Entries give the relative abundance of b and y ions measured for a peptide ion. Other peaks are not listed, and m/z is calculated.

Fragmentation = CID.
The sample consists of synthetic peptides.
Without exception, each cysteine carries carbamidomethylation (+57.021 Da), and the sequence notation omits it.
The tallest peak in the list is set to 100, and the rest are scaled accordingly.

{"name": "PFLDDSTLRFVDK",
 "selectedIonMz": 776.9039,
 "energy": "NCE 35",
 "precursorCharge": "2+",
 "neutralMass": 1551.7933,
 "mass": [245.128,262.140,358.213,361.208,473.239,483.274,508.277,523.269,540.788,588.266,596.803,598.301,646.338,654.843,664.378,675.298,703.851,728.378,878.509,889.430,965.541,1045.531,1080.568,1192.600,1195.595,1291.668,1308.679,1406.695,1455.748],
 "RelativeIntensity": [23,15,11,6,44,3,22,11,11,58,27,5,25,52,19,2,100,38,10,3,72,26,52,11,33,56,25,43,2],
 "ion": ["b_2","y_2","b_3","y_3","b_4","y_8++","y_4","b_9++","y_9++","b_5","b_10++","y_10++","b_11++","y_11++","y_5","b_6","b_12++","y_12++","y_7","b_8","y_8","b_9","y_9","b_10","y_10","b_11","y_11","b_12","y_12"]}

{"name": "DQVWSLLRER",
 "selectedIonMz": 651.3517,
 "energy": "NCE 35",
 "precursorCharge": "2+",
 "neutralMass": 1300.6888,
 "mass": [244.093,343.161,480.275,529.241,593.838,773.463,959.542,998.542,1127.584],
 "RelativeIntensity": [5,3,3,3,100,2,2,2,9],
 "ion": ["b_2","b_3","y_7++","b_4","y_9++","y_6","y_7","b_8","b_9"]}

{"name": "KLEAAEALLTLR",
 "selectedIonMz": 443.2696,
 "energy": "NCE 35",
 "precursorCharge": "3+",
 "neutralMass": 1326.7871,
 "mass": [175.119,242.186,251.671,288.203,308.213,321.676,343.732,357.195,371.229,389.251,408.253,413.737,470.279,502.335,513.303,520.803,577.345,615.419,642.346,686.456,713.383,826.467],
 "RelativeIntensity": [2,4,18,20,14,5,9,28,2,90,2,99,42,100,8,24,4,13,19,3,60,25],
 "ion": ["y_1","b_2","y_4++","y_2","y_5++","b_6++","y_6++","b_7++","b_3","y_3","y_7++","b_8++","b_9++","y_4","b_5","b_10++","b_11++","y_5","b_6","y_6","b_7","b_8"]}